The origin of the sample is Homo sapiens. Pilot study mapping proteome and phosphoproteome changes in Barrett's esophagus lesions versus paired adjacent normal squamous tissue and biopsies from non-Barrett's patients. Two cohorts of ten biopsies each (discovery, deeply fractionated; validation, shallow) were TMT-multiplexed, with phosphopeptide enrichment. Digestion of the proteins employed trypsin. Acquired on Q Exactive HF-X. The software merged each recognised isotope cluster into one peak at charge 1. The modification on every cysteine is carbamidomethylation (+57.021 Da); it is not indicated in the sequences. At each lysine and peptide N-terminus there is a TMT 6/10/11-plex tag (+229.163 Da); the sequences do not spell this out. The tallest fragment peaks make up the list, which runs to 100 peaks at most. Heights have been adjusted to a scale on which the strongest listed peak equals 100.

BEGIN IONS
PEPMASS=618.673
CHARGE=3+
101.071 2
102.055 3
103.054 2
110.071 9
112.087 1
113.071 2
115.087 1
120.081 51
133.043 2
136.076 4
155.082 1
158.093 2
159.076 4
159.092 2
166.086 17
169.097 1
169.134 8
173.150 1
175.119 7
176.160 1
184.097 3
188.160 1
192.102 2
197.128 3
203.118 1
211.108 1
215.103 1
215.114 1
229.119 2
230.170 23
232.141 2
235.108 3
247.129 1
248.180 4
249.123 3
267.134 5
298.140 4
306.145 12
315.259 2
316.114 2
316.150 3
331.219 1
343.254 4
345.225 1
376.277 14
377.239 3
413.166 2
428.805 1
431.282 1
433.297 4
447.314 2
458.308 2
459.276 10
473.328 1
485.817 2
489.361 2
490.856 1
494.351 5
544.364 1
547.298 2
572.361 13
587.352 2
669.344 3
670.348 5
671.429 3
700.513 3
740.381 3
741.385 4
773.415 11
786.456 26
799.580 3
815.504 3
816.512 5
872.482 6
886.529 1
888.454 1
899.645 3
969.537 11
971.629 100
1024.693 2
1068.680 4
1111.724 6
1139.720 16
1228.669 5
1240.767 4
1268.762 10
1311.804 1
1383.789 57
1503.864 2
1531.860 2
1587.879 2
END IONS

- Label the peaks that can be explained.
  166.086 -> y_1 +F | 267.134 -> y_2 +T | 343.254 -> b_1 +I | 700.513 -> b_2 +K | 799.580 -> b_3 +V | 428.805 -> b_4^2+ +G | 971.629 -> b_5 +D | 1068.680 -> b_6 +P | 1139.720 -> b_7 +A | 1268.762 -> b_8 +E | 1383.789 -> b_9 +D | 1587.879 -> b_11 +FG | 249.123 -> y_2-18 | 306.145 -> y_3-18 | 315.259 -> a_1 | 1111.724 -> a_7 | 1240.767 -> a_8 | 159.076 -> internal GT | 169.097 -> internal PA | 298.140 -> internal PAE | 316.114 -> internal AED | 413.166 -> internal DPAE | 102.055 -> immonium E | 120.081 -> immonium F | 230.170 -> whole tag

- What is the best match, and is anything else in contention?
  1. IKVGDPAEDFGTF (0.99)

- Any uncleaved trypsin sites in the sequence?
  1, on the C-terminal side of K2.

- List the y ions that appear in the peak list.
  y1 and y2.